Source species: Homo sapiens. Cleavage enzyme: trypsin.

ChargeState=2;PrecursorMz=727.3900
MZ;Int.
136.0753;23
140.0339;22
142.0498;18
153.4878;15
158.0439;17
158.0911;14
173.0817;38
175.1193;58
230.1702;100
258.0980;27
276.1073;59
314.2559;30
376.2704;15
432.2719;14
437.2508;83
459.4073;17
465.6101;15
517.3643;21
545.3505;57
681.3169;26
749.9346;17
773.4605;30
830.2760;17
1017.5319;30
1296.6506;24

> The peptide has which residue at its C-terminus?
That is arginine (R).

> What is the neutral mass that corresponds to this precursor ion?
Mass (neutral) 1452.765 Da, computed as (m/z − 1.00728) × 2.

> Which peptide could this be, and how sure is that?
[TMT6plex]-TTLIDEDVYR (firm)

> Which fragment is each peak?
230.1702	cleaved tag
437.2508	y3
175.1193	y1
545.3505	b3
1017.5319	b7
773.4605	b5
681.3169	y5
136.0753	imm Y
158.0911	y1-NH3